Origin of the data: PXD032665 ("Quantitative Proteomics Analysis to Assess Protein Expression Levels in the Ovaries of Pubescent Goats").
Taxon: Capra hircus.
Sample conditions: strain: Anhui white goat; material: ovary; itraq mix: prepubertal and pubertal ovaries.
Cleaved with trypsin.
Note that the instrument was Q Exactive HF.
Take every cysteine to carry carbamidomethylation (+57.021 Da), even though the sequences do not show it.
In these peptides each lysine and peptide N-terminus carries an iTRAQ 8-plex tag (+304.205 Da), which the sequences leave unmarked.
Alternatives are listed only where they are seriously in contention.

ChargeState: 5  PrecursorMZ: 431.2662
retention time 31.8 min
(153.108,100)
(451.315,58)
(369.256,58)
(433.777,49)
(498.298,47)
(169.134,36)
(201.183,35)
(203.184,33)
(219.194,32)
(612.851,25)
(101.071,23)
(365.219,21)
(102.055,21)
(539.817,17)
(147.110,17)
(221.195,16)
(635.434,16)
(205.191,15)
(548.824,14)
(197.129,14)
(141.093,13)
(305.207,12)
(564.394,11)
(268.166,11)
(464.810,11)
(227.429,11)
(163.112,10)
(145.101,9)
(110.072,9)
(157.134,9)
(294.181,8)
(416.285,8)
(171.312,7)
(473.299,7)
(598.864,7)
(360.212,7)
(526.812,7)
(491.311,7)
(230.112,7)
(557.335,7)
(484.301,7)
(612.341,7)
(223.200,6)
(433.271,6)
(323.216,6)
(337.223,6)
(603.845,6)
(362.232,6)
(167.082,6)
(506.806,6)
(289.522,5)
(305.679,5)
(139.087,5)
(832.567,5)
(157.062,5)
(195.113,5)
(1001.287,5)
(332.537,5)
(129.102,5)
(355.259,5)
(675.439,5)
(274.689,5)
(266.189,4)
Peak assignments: 451.315 y1 +K | 564.394 y2 +L | 635.434 y3 +A | 416.285 y5 2+ +PV | 464.810 y6 2+ +P | 369.256 b1 2+ +K | 433.777 b2 2+ +E | 498.298 b3 2+ +E | 548.824 b4 2+ +T | 612.851 b5 2+ +Q | 539.817 b4-H2O 2+ | 603.845 b5-H2O 2+ | 294.181 internal PPV | 101.071 imm(Q) | 102.055 imm(E) | 305.207 cleaved tag
Hits:
1) KEETQPPVALK: very strong, 99%
Modifications: only the fixed ones | Calculated monoisotopic mass: 2151.3031 Da | Bond coverage: 9 of 10 | Neutral mass: 2151.295 Da